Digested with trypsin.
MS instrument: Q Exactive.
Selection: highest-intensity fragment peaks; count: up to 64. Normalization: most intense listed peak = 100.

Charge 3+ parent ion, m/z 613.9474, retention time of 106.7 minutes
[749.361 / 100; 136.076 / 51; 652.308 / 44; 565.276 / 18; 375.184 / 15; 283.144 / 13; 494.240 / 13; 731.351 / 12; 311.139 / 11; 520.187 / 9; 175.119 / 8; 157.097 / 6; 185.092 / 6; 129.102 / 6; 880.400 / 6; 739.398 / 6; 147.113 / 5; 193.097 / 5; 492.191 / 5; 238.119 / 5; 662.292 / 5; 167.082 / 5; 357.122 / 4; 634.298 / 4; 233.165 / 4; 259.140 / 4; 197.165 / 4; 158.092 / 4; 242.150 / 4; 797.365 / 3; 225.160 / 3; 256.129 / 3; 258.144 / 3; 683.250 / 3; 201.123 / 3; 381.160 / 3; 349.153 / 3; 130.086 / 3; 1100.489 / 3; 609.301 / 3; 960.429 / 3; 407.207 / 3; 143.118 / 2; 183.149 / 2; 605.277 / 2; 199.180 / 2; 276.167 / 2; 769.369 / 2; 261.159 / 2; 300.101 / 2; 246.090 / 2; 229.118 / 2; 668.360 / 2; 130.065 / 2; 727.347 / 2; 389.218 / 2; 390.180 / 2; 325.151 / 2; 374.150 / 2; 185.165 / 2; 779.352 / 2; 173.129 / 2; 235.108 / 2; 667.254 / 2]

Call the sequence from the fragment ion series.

The precursor has m/z 613.9474 and charge 3+, which gives a neutral mass of 1838.820 Da.

y ions, from the C-terminus, starting at water plus a proton (19.018):
y1 175.119: +156.101 = R
y2 276.167: +101.048 = T
y3 407.207: +131.040 = M
y4 494.240: +87.033 = S
y5 565.276: +71.036 = A
y6 652.308: +87.032 = S
y7 749.361: +97.053 = P
y8 880.400: +131.039 = M
y10 1100.489: +220.089 = a gap consistent with G + Y
From the final y ion to the full peptide (MH+): 739.34 = a gap, not read here

b series (read from the N-terminus; start 1.007, a proton):
b2 311.139: +310.132 = a gap consistent with F + Y
b? 609.301: +298.162 = a gap, not read here
b? 797.365: +188.064 = a gap consistent with G + M, or S + T
b? 960.429: +163.064 = Y

Joining the ladders at b 609.301 and y 1100.489: 131.04 = M
Joining the ladders at b 797.365 and y 1100.489: 57.02 = G

Result: [310.132][298.162]MGYMPSASMTR, incomplete where a mass is shown.

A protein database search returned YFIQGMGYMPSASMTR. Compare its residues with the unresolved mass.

YF accounts for the 310.132 gap (calc. 310.132).
IQG accounts for the 298.162 gap (calc. 298.164).
Whole peptide: calculated 1838.815 Da, measured 1838.820.

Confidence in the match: secure, 98%
Fragment assignments:
* 136.08 = imm(Y)
* 157.10 = int PS-CO
* 158.09 = y1-NH3
* 167.08 = int PS-H2O
* 175.12 = y1
* 185.09 = int PS
* 233.17 = int FI-CO
* 238.12 = int PSA-H2O
* 242.15 = int IQ
* 246.09 = int GMG
* 256.13 = int PSA
* 259.14 = y2-NH3
* 261.16 = int FI
* 276.17 = y2
* 283.14 = y5^2+
* 311.14 = b2
* 374.15 = int QGMG
* 375.18 = y7^2+
* 389.22 = int FIQ
* 390.18 = y3-NH3
* 407.21 = y3
* 494.24 = y4
* 565.28 = y5
* 609.30 = b5
* 634.30 = y6-H2O
* 652.31 = y6
* 731.35 = y7-H2O
* 749.36 = y7
* 769.37 = a7
* 779.35 = b7-H2O
* 797.37 = b7
* 880.40 = y8
* 960.43 = b8
* 1100.49 = y10